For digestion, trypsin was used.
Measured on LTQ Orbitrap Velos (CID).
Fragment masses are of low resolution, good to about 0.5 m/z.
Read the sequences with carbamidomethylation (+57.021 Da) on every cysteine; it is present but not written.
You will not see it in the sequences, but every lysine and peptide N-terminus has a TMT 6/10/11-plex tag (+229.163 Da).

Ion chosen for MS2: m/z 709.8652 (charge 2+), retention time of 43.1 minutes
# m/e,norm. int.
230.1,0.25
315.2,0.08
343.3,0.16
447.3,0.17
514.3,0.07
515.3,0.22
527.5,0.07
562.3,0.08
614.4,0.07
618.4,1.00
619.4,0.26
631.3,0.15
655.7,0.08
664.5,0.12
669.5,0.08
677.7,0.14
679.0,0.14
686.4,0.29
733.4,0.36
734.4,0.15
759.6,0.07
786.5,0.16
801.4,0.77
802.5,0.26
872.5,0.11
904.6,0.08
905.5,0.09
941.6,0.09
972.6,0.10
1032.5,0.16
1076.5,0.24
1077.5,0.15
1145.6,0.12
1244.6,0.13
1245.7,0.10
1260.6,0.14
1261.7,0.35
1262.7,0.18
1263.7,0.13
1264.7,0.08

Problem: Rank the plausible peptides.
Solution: IGNGDDACIVR
Confidence: 0.99

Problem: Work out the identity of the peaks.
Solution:
y5+ 618.4
b6+ 801.4
y6+ 733.4
b5+ 686.4
y5+ isotope 619.4
b6+ isotope 802.5
y10+ 1076.5
b1+ 343.3
b8+ 1032.5
y6+ isotope 734.4
y10+ isotope 1077.5
b10+ 1244.6
b9+ 1145.6
b7+ 872.5
b10+ isotope 1245.7
y8+ 905.5
a1+ 315.2
b5-NH3+ 669.5
b3+ 514.3

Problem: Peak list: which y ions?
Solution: y5, y6, y8 and y10.